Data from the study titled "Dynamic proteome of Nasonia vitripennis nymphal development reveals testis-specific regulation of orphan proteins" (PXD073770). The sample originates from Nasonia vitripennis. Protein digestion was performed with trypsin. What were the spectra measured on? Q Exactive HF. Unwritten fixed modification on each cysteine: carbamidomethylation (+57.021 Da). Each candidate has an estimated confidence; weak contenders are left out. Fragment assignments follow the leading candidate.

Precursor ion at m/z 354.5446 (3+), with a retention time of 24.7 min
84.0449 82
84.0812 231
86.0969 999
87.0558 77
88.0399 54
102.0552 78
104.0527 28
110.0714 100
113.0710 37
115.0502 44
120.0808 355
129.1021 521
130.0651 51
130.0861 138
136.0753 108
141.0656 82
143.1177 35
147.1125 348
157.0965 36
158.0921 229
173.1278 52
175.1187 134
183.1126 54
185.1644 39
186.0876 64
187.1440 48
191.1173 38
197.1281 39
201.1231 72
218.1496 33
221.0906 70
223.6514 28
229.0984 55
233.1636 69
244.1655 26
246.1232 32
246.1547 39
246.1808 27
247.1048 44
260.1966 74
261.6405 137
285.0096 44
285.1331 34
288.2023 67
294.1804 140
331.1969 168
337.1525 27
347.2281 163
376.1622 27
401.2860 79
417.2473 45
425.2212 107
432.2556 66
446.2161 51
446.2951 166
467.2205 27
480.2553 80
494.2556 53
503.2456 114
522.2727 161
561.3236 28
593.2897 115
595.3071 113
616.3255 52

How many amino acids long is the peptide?
Number of residues: 10.

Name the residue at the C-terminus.
That is lysine (K).

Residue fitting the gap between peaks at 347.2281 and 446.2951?
A gap of 99.0670 fits valine (V), residue mass 99.0684.

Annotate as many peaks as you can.
  86.0969 imm. L/I
  129.1021 y1-H2O+
  147.1125 y1+
  84.0812 imm. K-NH3
  446.2951 y4+
  347.2281 y3+
  130.0861 y1-NH3+
  503.2456 b5+
  84.0449 imm. E-H2O
  102.0552 imm. E
  260.1966 y2+
  616.3255 b6+
  223.6514 y4++

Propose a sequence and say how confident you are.
KSTGEIVSLK
Assignment confidence: 0.99

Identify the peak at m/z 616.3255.
The m/z 616.3255 peak is b6+, meaning the first 6 residues (KSTGEI), charge 1+.